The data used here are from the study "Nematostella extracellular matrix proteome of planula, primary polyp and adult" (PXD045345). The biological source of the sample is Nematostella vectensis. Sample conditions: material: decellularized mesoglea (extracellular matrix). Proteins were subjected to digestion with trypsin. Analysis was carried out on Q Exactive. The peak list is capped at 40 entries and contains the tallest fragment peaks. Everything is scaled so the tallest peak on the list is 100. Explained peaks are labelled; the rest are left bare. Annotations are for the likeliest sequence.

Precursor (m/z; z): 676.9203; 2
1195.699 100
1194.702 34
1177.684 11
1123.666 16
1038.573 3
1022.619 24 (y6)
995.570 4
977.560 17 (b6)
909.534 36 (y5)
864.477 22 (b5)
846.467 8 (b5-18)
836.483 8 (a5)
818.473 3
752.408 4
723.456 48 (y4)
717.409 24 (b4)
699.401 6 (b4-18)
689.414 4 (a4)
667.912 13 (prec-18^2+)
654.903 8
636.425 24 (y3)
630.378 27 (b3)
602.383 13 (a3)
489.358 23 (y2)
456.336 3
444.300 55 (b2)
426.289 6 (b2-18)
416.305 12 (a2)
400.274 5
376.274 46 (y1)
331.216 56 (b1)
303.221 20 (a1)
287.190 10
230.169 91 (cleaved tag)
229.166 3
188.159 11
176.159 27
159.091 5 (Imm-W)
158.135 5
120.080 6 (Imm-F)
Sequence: (+229.16)-TLWSFLK(+229.16) (prob. 99%)
Molecular formula: C61[13C]8H107N11[15N]2O14
Calculated monoisotopic mass: 1351.8270 Da
Explained intensity: 70%
Bond coverage: 6 of 6
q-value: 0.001
Species: Nematostella vectensis
Measured neutral mass: 1351.826 Da